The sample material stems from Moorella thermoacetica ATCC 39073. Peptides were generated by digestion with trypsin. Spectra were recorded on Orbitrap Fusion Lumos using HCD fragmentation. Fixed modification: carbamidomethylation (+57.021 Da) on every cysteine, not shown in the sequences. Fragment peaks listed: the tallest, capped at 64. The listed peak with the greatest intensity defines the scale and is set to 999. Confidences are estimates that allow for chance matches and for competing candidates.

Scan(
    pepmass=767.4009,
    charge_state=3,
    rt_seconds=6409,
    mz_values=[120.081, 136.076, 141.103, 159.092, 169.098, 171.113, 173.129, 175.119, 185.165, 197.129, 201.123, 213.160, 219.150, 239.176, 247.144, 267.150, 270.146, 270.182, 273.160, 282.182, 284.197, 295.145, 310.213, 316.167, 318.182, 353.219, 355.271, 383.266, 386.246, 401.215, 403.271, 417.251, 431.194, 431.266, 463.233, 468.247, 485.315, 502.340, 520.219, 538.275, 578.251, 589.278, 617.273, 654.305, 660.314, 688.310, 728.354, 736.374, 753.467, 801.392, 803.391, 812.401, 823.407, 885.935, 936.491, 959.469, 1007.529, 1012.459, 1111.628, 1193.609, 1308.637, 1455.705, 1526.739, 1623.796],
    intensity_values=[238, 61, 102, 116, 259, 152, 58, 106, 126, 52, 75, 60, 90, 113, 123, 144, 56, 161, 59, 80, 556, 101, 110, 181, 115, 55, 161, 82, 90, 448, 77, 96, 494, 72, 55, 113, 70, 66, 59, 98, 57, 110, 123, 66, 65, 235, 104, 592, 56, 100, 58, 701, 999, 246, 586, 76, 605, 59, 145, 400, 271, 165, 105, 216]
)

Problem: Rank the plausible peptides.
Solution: LGLVFFPAFDWAISPTHPER (0.99)

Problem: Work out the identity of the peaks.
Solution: 120.081 F immonium, 141.103 int. PA-CO, 159.092 W immonium, 169.098 int. PA, 171.113 b2, 173.129 int. IS-CO, 175.119 y1, 185.165 int. LV-CO, 201.123 int. IS, 213.160 int. LV, 219.150 int. VF-CO, 247.144 int. VF, 267.150 int. FF-CO, 270.182 int. GLV, 284.197 b3, 295.145 int. FF, 316.167 int. FPA, 355.271 a4, 383.266 b4, 401.215 y3, 417.251 int. GLVF, 431.194 int. PAFD, 463.233 int. FFPA, 520.219 int. AFDW, 538.275 y4, 617.273 int. PAFDW, 688.310 int. PAFDWA, 728.354 y12^2, 736.374 y6, 803.391 y14-H2O^2, 812.401 y14^2, 823.407 y7, 885.935 y15^2, 936.491 y8, 959.469 y16^2, 1007.529 y9, 1193.609 y10, 1308.637 y11, 1455.705 y12, 1526.739 y13, 1623.796 y14

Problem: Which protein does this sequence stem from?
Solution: Histone deacetylase superfamily (Moth_0989, Q2RJT5), residues 8 to 27 (not unique: other genes encoding it, 1).

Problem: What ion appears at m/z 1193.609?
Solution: Peak m/z 1193.609 -> y10: the last 10 residues (WAISPTHPER), charge 1+.

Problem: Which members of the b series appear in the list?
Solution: b2, b3 and b4.